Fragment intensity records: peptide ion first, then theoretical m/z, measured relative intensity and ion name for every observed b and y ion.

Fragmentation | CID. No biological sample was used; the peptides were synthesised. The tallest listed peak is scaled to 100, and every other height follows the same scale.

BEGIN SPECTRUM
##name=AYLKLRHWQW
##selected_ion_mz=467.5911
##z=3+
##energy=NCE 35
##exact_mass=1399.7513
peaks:
[205.097:17] y1
[235.108:9] b2
[333.156:2] y2
[348.192:2] b3
[373.240:1] b6++
[441.769:21] b7++
[519.235:8] y3
[527.291:12] y7++
[534.809:24] b8++
[583.833:59] y8++
[598.838:100] b9++
[656.294:6] y4
[665.364:11] y9++
END SPECTRUM

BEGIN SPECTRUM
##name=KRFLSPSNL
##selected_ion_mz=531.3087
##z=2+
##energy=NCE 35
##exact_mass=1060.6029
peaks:
[246.145:19] y2
[285.203:8] b2
[316.698:3] b5++
[333.177:5] y3
[365.224:8] b6++
[408.740:14] b7++
[430.230:100] y4
[432.272:5] b3
[465.761:86] b8++
[467.261:1] y8++
[517.262:47] y5
[545.356:51] b4
[630.346:3] y6
[632.388:63] b5
[729.441:8] b6
[777.414:6] y7
[816.473:26] b7
[930.516:4] b8
[933.515:15] y8
END SPECTRUM

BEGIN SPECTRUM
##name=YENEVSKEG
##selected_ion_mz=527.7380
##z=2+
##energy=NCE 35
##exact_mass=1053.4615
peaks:
[205.082:4] y2
[293.113:52] b2
[333.177:20] y3
[381.685:3] y7++
[407.156:12] b3
[420.209:63] y4
[425.701:1] b7++
[446.206:1] y8++
[490.222:80] b8++
[519.277:81] y5
[536.199:12] b4
[635.267:28] b5
[648.320:14] y6
[722.299:9] b6
[762.363:100] y7
[850.394:23] b7
[891.405:5] y8
END SPECTRUM

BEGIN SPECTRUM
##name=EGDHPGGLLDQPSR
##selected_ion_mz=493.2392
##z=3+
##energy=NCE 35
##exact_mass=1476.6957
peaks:
[175.119:2] y1
[180.106:8] y3++
[244.135:23] y4++
[262.151:4] y2
[302.098:25] b3
[358.190:18] y6++
[359.204:100] y3
[382.172:2] b8++
[414.732:3] y7++
[439.157:16] b4
[471.754:6] y9++
[487.262:28] y4
[496.228:2] b10++
[520.280:4] y10++
[560.257:16] b11++
[602.289:60] y5
[608.783:3] b12++
[646.323:24] y12++
[650.253:1] b7
[715.373:7] y6
[763.337:4] b8
[876.421:3] b9
END SPECTRUM

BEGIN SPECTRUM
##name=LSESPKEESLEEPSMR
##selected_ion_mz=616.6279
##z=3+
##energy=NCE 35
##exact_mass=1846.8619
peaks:
[201.123:2] b2
[245.626:7] y4++
[306.159:2] y2
[330.166:2] b3
[374.668:4] y6++
[393.191:6] y3
[417.198:8] b4
[431.210:7] y7++
[450.719:2] b8++
[474.726:2] y8++
[490.244:100] y4
[494.235:14] b9++
[514.251:2] b5
[539.248:2] y9++
[550.777:17] b10++
[603.769:3] y10++
[679.820:65] b12++
[716.343:9] y12++
[728.346:4] b13++
[748.329:39] y6
[759.859:16] y13++
[771.388:5] b7
[824.380:33] y14++
[837.382:2] b15++
[861.413:3] y7
[867.896:10] y15++
[900.431:6] b8
[987.463:14] b9
[1077.488:1] y9
[1100.547:10] b10
[1229.590:3] b11
[1358.632:3] b12
END SPECTRUM

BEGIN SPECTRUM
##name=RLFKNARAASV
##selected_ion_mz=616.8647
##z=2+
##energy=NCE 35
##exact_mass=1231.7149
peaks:
[205.118:3] y2
[270.192:4] b2
[276.155:2] y3
[330.203:1] b5++
[347.193:2] y4
[365.722:4] b6++
[408.738:4] y8++
[417.261:9] b3
[443.772:50] b7++
[479.291:15] b8++
[482.272:12] y9++
[503.294:11] y5
[514.809:11] b9++
[538.814:15] y10++
[545.356:12] b4
[558.325:100] b10++
[574.331:11] y6
[659.399:7] b5
[688.374:13] y7
[730.436:8] b6
[816.469:14] y8
[886.537:1] b7
[963.537:31] y9
[1076.621:37] y10
END SPECTRUM

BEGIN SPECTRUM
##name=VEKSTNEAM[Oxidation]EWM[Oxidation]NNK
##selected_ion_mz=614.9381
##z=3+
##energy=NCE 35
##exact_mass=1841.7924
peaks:
[229.118:22] b2
[261.156:11] y2
[330.172:5] b6++
[354.660:22] y5++
[357.213:8] b3
[375.199:24] y3
[394.693:11] b7++
[419.182:8] y6++
[430.211:44] b8++
[444.245:6] b4
[492.699:100] y7++
[503.729:40] b9++
[522.234:68] y4
[528.218:48] y8++
[545.293:10] b5
[568.250:46] b10++
[592.739:16] y9++
[649.761:11] y10++
[659.336:14] b6
[661.290:21] b11++
[700.284:5] y11++
[708.313:62] y5
[734.808:17] b12++
[743.800:21] y12++
[788.378:29] b7
[791.829:22] b13++
[807.848:98] y13++
[837.356:92] y6
[848.851:16] b14++
[859.416:40] b8
[872.369:27] y14++
[984.391:51] y7
[1006.451:17] b9
[1055.428:8] y8
[1135.494:6] b10
END SPECTRUM

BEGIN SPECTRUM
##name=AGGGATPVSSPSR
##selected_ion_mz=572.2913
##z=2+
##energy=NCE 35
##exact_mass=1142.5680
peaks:
[243.109:3] b4
[314.146:8] b5
[359.204:9] y3
[415.194:24] b6
[446.236:8] y4
[508.262:5] y11++
[533.268:10] y5
[536.773:2] y12++
[611.315:5] b8
[632.336:2] y6
[698.347:4] b9
[729.389:100] y7
[785.379:4] b10
[830.437:24] y8
[901.474:2] y9
END SPECTRUM

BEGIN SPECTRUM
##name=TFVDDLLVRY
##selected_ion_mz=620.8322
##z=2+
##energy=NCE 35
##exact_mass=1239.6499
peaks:
[249.123:17] b2
[338.182:28] y2
[348.192:5] b3
[437.251:23] y3
[447.240:2] y7++
[463.219:7] b4
[496.774:3] y8++
[530.295:100] b9++
[550.335:20] y4
[570.308:8] y9++
[578.246:8] b5
[663.419:6] y5
[691.330:6] b6
[778.446:7] y6
[804.414:10] b7
[893.473:17] y7
[903.482:17] b8
[992.541:42] y8
[1059.583:15] b9
END SPECTRUM